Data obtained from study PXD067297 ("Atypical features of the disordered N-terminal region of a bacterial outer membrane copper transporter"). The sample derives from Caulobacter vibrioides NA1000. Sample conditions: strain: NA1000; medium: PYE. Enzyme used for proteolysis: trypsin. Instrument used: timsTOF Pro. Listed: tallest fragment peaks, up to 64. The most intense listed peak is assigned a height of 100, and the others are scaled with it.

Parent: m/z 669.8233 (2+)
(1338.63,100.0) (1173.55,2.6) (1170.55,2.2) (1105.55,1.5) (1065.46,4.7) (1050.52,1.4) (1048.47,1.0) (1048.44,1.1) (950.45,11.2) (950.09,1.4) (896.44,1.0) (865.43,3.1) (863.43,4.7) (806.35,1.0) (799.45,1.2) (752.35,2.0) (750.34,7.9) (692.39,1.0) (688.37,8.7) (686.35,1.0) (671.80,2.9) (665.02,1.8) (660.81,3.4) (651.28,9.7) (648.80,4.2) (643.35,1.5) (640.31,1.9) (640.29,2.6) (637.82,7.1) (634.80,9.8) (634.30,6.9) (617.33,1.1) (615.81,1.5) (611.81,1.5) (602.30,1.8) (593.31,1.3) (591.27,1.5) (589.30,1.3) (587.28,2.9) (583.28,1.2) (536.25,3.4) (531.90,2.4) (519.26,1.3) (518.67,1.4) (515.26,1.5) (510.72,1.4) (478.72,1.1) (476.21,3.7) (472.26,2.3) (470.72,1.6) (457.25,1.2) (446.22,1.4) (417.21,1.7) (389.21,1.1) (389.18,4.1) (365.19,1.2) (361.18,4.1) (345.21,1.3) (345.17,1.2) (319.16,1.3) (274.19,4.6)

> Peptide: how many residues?
Its length is 12 residues.

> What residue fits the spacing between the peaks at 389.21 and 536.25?
Subtraction gives 147.04, which matches the residue mass of methionine (M) with oxidation (147.04).

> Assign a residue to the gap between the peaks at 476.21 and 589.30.
Here the gap is 113.09, a match for leucine or isoleucine (L/I) with its residue mass of 113.08.

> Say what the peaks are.
274.19 = y2+ +VR | 389.21 = y3+ +D | 536.25 = y4+ +M[+15.9949] | 651.28 = y5+ +N[+0.9840] | 750.34 = y6+ +V | 863.43 = y7+ +L | 950.45 = y8+ +S | 1170.55 = y10+ +GY | 634.30 = y11++ +P | 389.18 = b4+ | 476.21 = b5+ +S | 589.30 = b6+ +L | 688.37 = b7+ +V | 1065.46 = b10+ +N[+0.9840]M[+15.9949]D | 587.28 = y5-CH4SO+ | 686.35 = y6-CH4SO+ | 602.30 = y11-CH4SO++ | 1048.44 = b10-NH3+ | 637.82 = precursor-CH4SO++ | 660.81 = precursor-H2O++ | 1338.63 = precursor+ | 617.33 = int PGYSLV | 634.80 = y11++ isotope

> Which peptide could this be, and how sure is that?
APGYSLVN[+0.9840]M[+15.9949]DVR
Chance of being right: 99%

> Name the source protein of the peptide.
TonB-dependent receptor (CCNA_00210, A0A0H3C4Q2), residues 737 to 748.

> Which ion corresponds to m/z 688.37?
The peak at m/z 688.37 comes from b7+, that is, the first 7 residues (APGYSLV), charge 1+.

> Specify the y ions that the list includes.
y2, y3, y4, y5, y6, y7, y8, y10 and y11.